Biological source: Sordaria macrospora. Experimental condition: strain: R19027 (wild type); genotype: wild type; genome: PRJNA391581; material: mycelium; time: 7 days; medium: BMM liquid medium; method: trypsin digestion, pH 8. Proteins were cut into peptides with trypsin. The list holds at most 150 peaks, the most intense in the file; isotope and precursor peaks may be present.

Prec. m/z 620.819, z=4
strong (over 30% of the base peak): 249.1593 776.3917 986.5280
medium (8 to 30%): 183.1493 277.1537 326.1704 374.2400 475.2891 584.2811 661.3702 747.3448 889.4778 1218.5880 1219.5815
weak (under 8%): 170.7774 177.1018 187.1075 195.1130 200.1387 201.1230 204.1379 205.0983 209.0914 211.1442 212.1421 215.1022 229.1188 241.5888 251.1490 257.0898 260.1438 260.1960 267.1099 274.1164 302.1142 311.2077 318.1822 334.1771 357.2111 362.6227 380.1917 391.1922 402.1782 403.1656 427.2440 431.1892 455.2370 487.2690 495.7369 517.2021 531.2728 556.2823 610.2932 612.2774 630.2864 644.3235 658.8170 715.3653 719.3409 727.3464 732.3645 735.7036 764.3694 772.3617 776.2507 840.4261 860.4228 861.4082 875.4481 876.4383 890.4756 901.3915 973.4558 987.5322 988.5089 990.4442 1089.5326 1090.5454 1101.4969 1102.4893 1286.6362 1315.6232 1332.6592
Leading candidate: YIGFLHEYKDVEPLDWTNIK (confident)
Modified residues: none; Formula: C118H170N26O33; Theoretical neutral mass: 2479.2424 Da; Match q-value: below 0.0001; Species: Sordaria macrospora; Residues whose order the peaks leave open: Y1-I2, F4-H6, Y8-E12, I19-K20
Labelled peaks:
* 260.1960 = y2+ +IK
* 374.2400 = y3+ +N
* 475.2891 = y4+ +T
* 661.3702 = y5+ +W
* 776.3917 = y6+ +D
* 889.4778 = y7+ +L
* 986.5280 = y8+ +P
* 875.4481 = y14++
* 277.1537 = b2+ +YI
* 334.1771 = b3+ +G
* 860.4228 = b7+
* 531.2728 = b13+++
* 357.2111 = y3-NH3+
* 380.1917 = y6-NH3++
* 249.1593 = a2+
* 177.1018 = int. GF-CO
* 183.1493 = int. PL-CO
* 187.1075 = int. DV-CO
* 201.1230 = int. VE-CO
* 205.0983 = int. GF
* 211.1442 = int. PL
* 215.1022 = int. DV
* 229.1188 = int. VE
* 251.1490 = int. LH
* 267.1099 = int. HE
* 274.1164 = int. DW-CO
* 302.1142 = int. DW
* 318.1822 = int. IGF
* 326.1704 = int. VEP
* 402.1782 = int. WTN
* 455.2370 = int. GFLH
* 517.2021 = int. DWTN
* 727.3464 = int. PLDWTN
* 890.4756 = y7+ M+1
* 987.5322 = y8+ M+1